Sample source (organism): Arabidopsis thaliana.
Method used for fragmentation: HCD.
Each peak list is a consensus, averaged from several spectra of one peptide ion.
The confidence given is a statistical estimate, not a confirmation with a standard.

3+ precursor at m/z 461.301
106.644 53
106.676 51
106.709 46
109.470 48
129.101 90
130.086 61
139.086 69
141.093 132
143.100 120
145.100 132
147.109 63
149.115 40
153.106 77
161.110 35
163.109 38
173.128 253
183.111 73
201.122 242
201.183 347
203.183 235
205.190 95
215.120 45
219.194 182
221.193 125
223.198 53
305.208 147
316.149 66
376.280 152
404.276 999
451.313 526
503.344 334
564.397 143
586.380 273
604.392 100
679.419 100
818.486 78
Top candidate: [+304.2054]-VVTVDIK[+304.2054] (0.99)
Calculated mass: 1380.8802 Da; Matched intensity: 62%; From protein: Glycine dehydrogenase (decarboxylating) 2, mitochondrial (GLDP2, O80988); Protein positions: 270-276; Stretches of unproven order: none
Annotation:
- 173.128: int. VT-CO
- 183.111: int. VT-H2O
- 201.122: int. VT
- 305.208: intact tag
- 316.149: int. TVD
- 376.280: a1
- 404.276: b1
- 451.313: y1
- 503.344: b2
- 564.397: y2
- 586.380: b3-H2O
- 604.392: b3
- 679.419: y3
- 818.486: b5